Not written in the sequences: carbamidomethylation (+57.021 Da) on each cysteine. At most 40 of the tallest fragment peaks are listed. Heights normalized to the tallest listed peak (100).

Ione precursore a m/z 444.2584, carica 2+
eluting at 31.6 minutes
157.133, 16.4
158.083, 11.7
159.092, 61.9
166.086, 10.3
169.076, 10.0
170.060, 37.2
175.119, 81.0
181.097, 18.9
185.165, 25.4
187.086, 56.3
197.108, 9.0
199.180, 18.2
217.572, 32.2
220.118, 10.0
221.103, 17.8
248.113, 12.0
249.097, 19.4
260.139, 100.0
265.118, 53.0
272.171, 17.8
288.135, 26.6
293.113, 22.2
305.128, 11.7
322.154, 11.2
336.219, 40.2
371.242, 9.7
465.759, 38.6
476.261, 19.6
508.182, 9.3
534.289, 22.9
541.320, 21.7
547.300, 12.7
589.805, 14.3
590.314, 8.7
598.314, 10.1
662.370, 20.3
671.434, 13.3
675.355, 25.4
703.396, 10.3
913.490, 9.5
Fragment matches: 175.12 (y1 +R), 476.26 (y4 +PGF), 547.30 (y5 +A), 675.36 (y6 +Q), 185.17 (a2)
Best hit: LVQAPGFR
Confidence: high
Mods: none | Explained intensity: 17% | Backbone bonds with an ion: 4 of 7 | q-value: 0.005 | Source protein: Cadherin EGF LAG seven-pass G-type receptor 2 (CELSR2, G3MXZ5) | Protein's organism: Bos taurus | Order not shown by the fragments: L1-V2, P5-F7

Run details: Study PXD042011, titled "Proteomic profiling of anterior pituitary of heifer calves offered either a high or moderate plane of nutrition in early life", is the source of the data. Taxon: Bos taurus. Recorded for this sample: material: anterior pituitary; time: 21 weeks of age. Proteolytic enzyme: trypsin. The measurements used Q Exactive HF as the mass spectrometer and HCD for fragmentation.